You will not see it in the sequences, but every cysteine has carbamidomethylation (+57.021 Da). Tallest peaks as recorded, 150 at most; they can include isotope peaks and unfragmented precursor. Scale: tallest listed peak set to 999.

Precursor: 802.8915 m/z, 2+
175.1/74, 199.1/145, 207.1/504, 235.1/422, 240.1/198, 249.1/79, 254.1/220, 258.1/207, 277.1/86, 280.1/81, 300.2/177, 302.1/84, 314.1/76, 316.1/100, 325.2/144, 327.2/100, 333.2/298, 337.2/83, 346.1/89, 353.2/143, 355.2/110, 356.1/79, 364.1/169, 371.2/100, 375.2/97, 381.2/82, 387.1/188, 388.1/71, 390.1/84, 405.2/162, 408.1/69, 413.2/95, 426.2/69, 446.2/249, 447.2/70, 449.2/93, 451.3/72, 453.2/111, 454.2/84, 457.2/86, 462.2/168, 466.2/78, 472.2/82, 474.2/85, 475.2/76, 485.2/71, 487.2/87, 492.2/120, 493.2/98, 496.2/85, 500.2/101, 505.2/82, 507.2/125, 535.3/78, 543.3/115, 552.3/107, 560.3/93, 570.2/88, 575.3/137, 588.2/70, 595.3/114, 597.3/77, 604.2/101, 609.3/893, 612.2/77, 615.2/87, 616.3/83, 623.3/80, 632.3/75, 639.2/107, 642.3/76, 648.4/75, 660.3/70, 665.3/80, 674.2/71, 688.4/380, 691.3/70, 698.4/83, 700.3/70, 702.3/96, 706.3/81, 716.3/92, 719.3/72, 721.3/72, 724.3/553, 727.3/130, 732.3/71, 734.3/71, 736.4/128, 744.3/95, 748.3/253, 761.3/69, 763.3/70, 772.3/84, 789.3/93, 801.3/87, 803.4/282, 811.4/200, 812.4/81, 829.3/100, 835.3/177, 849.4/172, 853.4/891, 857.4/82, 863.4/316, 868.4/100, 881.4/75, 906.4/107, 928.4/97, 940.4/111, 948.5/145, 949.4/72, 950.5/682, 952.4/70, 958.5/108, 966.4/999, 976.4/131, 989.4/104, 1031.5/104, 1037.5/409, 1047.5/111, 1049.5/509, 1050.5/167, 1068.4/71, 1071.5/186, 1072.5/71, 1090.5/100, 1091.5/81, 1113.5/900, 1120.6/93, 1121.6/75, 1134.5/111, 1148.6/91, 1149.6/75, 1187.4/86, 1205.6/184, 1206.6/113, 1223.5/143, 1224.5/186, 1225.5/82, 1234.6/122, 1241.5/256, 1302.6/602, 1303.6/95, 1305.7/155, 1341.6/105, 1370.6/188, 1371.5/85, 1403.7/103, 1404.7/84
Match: SFEQFLEDYLTGR
ID confidence: confident, 99%
Modified residues: none
Chemical formula: C73H105N17O24
Explained intensity: 36%
Bond coverage: 10 of 12
Precursor neutral mass: 1603.768 Da
Order taken from the database: S1-F2, T11-G12
Fragment ions: 175.1 is y1; 207.1 is a2; 235.1 is b2; 316.1 is y3-NH3; 333.2 is y3; 346.1 is b3-H2O; 364.1 is b3; 446.2 is y4; 447.2 is y4 iso1; 474.2 is b4-H2O; 492.2 is b4; 609.3 is y5; 612.2 is y10-H2O 2+; 639.2 is b5; 706.3 is y6-H2O; 724.3 is y6; 734.3 is b6-H2O; 835.3 is y7-H2O; 853.4 is y7; 863.4 is b7-H2O; 881.4 is b7; 966.4 is y8; 1113.5 is y9; 1223.5 is y10-H2O; 1224.5 is y10-NH3; 1225.5 is y10-NH3 iso1; 1241.5 is y10; 1370.6 is y11; 1371.5 is y11 iso1

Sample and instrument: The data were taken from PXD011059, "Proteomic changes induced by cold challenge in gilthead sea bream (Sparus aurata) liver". Material from Sparus aurata was analysed. The sample: material: liver (pool of three fish); time: t0 (start, 18 °C); medium: experimental feed formulation; setting: recirculating aquaculture system tanks; extract: urea/thiourea/CHAPS protein extract, filter-aided tryptic digest. Protease for the digest: trypsin. Acquisition was done on Q-Tof Ultima. The fragment scans are low resolution (about ±0.5 m/z).